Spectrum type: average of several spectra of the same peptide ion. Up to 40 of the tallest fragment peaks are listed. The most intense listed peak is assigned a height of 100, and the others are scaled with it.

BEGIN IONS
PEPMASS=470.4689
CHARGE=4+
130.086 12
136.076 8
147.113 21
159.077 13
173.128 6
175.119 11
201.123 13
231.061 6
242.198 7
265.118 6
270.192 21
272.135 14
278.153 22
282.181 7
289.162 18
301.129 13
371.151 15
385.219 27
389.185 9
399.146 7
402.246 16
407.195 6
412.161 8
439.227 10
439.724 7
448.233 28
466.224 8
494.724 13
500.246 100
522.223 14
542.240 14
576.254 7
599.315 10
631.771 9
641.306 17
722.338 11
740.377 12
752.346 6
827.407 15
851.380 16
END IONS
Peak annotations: 130.09 [y1-NH3], 136.08 [Y immonium], 147.11 [y1], 173.13 [internal SI-CO], 201.12 [internal SI], 231.06 [internal N(+0.98)D], 242.20 [a2], 270.19 [b2], 278.15 [y2], 301.13 [internal YH], 385.22 [b3], 389.19 [y3-H2O], 407.20 [y3], 494.72 [y8++], 500.25 [b4], 522.22 [y4], 576.25 [y9++], 599.32 [b5], 631.77 [y10-H2O++], 722.34 [y6], 851.38 [y7]
Matches:
* RLN(+0.98)DVEYHESIDEMK - secure, 99%
Mods: deamidation on N3
Matched intensity: 60%
Cleavages seen: 12 of 14
Protein: Bacterioferritin (bfr, P0ABD3)
Location: 39-53
Order not shown by the fragments: R1-L2, S10-I11

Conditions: Sample species: Escherichia coli. Fragmentation mode: HCD.